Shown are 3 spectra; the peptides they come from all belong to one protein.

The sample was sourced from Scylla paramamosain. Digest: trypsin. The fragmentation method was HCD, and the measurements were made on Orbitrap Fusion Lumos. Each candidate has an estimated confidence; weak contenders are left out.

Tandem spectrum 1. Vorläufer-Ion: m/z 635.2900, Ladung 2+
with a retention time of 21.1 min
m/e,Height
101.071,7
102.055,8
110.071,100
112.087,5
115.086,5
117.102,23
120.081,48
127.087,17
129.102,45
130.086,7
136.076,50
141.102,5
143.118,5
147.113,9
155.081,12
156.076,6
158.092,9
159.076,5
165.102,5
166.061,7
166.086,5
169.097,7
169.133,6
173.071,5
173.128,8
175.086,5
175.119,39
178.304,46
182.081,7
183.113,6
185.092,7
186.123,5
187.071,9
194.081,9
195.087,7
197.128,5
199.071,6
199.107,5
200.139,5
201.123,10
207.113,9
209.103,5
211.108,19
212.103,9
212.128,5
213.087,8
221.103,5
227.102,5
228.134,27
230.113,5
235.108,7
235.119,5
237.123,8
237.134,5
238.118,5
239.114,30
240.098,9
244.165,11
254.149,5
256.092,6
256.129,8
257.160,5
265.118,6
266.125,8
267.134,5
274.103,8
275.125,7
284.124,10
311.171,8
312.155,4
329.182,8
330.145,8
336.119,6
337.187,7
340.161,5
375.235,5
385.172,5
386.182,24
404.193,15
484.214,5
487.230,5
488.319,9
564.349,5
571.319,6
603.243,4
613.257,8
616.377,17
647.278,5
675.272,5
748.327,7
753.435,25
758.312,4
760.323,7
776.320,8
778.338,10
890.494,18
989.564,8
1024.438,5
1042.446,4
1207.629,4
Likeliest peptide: VQTYGDTTHTF
Certainty: secure, 99%
Peak identities:
- 101.071: imm Q
- 110.071: imm H
- 120.081: imm F
- 136.076: imm Y
- 166.086: y1
- 200.139: a2
- 211.108: b2-NH3
- 228.134: b2
- 256.092: internal GDT-H2O
- 267.134: y2
- 274.103: internal GDT
- 311.171: b3-H2O
- 312.155: b3-NH3
- 329.182: b3
- 336.119: internal YGD
- 340.161: internal TTH
- 386.182: y3-H2O
- 404.193: y3
- 487.230: y4-H2O
- 760.323: y7-H2O
- 778.338: y7
- 1024.438: y9-H2O
- 1042.446: y9

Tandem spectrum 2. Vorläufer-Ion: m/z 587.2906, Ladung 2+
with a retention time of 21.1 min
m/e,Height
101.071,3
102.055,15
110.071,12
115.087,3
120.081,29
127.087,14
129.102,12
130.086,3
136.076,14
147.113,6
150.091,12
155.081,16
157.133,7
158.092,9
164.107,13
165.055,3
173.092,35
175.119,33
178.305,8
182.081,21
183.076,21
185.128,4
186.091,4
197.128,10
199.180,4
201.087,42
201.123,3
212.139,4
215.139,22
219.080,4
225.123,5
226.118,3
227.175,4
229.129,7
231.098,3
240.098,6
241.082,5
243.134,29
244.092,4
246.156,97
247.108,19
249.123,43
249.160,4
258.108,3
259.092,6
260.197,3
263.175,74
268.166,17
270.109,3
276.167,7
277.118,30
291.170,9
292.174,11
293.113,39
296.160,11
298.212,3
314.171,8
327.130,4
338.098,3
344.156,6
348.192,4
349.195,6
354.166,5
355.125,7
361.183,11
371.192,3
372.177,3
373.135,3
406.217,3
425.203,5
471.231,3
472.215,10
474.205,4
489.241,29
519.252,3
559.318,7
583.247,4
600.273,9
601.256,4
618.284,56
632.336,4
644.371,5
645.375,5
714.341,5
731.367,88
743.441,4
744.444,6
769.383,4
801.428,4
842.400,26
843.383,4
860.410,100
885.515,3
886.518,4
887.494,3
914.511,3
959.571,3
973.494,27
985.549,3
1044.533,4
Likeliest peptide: EAIELEQDAR
Certainty: secure, 99%
Peak identities:
- 101.071: imm Q
- 102.055: a1
- 157.133: internal AI-CO
- 158.092: y1-NH3
- 173.092: a2
- 175.119: y1
- 183.076: b2-H2O
- 185.128: internal AI
- 201.087: b2
- 215.139: internal IE-CO
- 225.123: internal IE-H2O
- 229.129: y2-NH3
- 240.098: internal EQ-H2O
- 243.134: internal IE
- 244.092: internal QD
- 246.156: y2
- 258.108: internal EQ
- 296.160: b3-H2O
- 314.171: b3
- 344.156: y3-NH3
- 354.166: internal ELE-H2O
- 355.125: internal EQD-H2O
- 361.183: y3
- 371.192: internal LEQ
- 372.177: internal ELE
- 373.135: internal EQD
- 425.203: b4-H2O
- 471.231: y4-H2O
- 472.215: y4-NH3
- 489.241: y4
- 600.273: y5-H2O
- 601.256: y5-NH3
- 618.284: y5
- 714.341: y6-NH3
- 731.367: y6
- 842.400: y7-H2O
- 843.383: y7-NH3
- 860.410: y7
- 973.494: y8
- 1044.533: y9

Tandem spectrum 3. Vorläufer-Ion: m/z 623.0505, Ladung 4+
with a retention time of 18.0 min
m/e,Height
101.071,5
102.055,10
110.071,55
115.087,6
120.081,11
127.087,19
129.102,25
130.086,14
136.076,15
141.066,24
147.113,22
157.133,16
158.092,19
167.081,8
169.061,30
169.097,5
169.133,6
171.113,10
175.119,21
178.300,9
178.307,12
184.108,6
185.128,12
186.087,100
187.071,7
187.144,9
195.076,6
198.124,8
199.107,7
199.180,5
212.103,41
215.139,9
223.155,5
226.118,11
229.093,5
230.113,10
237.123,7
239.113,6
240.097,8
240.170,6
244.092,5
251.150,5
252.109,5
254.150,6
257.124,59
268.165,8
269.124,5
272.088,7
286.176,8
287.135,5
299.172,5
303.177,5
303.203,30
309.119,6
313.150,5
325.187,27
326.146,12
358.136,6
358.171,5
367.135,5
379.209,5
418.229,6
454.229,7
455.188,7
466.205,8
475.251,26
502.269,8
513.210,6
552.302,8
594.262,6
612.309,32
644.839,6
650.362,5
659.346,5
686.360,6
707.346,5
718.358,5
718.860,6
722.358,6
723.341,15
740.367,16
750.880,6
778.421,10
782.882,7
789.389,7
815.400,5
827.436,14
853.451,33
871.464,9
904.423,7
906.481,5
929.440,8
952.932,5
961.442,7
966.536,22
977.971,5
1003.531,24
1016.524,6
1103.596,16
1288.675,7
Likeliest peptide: ANALTPNNEEM(+15.99)GQHLIQHGDGVK
Certainty: secure, 99%
Peak identities:
- 101.071: imm Q
- 102.055: imm E
- 110.071: imm H
- 129.102: y1-H2O
- 130.086: y1-NH3
- 147.113: y1
- 157.133: internal AL-CO
- 158.092: a2
- 169.061: b2-NH3
- 171.113: internal TP-CO
- 184.108: internal PN-CO
- 185.128: internal AL
- 186.087: b2
- 187.144: internal LT-CO
- 199.107: internal TP
- 212.103: internal PN
- 215.139: internal LT
- 223.155: internal HL-CO
- 229.093: internal NN
- 239.113: b3-H2O
- 240.097: b3-NH3
- 244.092: internal NE
- 251.150: internal HL
- 257.124: b3
- 286.176: y3-NH3
- 299.172: internal NAL
- 303.203: y3
- 313.150: internal TPN
- 326.146: internal PNN
- 358.136: internal NNE
- 367.135: internal HGDG
- 379.209: internal QHL
- 418.229: y4
- 454.229: b5-NH3
- 455.188: internal PNNE
- 475.251: y5
- 552.302: y10(2+)
- 612.309: y6
- 644.839: y12(2+)
- 686.360: y13-CH4SO(2+)
- 718.358: y13(2+)
- 718.860: y13(2+) M+1
- 722.358: y7-H2O
- 723.341: y7-NH3
- 740.367: y7
- 750.880: y14-CH4SO(2+)
- 782.882: y14(2+)
- 853.451: y8
- 904.423: y16(2+)
- 929.440: y17-CH4SO(2+)
- 952.932: y17-NH3(2+)
- 961.442: y17(2+)
- 966.536: y9
- 1103.596: y10
- 1288.675: y12

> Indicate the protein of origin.
4-hydroxyphenylpyruvate dioxygenase (O3P69_012295, A0AAW0TD98).

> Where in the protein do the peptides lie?
ANALTPNNEEMGQHLIQHGDGVK (72-94), VQTYGDTTHTF (136-146), EAIELEQDAR (370-379).

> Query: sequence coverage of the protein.
Together they cover 44 out of 382 residues (12%).